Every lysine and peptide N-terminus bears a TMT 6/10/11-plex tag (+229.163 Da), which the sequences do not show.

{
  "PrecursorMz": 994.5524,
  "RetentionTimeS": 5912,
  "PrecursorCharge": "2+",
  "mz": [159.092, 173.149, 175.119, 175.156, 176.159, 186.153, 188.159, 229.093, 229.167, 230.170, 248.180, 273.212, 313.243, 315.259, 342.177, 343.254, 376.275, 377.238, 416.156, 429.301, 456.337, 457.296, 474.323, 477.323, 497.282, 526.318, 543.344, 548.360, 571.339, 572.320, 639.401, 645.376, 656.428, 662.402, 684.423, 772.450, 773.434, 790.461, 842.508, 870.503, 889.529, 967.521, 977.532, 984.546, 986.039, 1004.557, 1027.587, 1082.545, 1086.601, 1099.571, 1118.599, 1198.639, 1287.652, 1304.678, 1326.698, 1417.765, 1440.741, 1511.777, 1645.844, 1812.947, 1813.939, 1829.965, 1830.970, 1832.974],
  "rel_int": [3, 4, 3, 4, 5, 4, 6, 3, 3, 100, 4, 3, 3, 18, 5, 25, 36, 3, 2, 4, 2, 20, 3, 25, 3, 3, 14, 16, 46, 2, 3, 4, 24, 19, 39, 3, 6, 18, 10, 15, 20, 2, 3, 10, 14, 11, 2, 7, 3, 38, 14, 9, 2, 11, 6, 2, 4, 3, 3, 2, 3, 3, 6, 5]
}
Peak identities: imm W (159.092), NN internal (229.093), cleaved tag (230.170), a1 (315.259), NNL internal (342.177), b1 (343.254), y1 (376.275), WND internal (416.156), a2 (429.301), b2 (457.296), y2 (477.323), a3 (543.344), y3 (548.360), b3 (571.339), y4-NH3 (645.376), a4 (656.428), y4 (662.402), b4 (684.423), y5-H2O (772.450), y5-NH3 (773.434), y5 (790.461), a5 (842.508), b5 (870.503), y6 (889.529), b6-NH3 (967.521), b6 (984.546), precursor-NH3^2+ (986.039), y7 (1004.557), b7-NH3 (1082.545), b7 (1099.571), y8 (1118.599), b8 (1198.639), y9-NH3 (1287.652), y9 (1304.678), b9 (1326.698), y10 (1417.765), b10 (1440.741), b11 (1511.777), y12 (1645.844)
Assignment: LNNLWNDVQNATK
Probability correct: 99%
Runners-up: nothing close
Chemical formula: C82[13C]8H144N22[15N]2O26; Precursor error: +0.5 ppm; Explained intensity: 88%; From protein: Short stop, isoform H (shot, A1Z9J3); Order not fixed by the main ion series: none

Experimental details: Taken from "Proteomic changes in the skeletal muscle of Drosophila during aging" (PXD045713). The sample was prepared from Drosophila melanogaster. Experimental condition: run type: fraction series; strain: w1118; material: thorax (skeletal muscle), male; mixed conditions: age 1 week and 8 weeks; fraction: 6. Protease used: trypsin. Peptides were fragmented with HCD and the spectra were recorded on Orbitrap Fusion.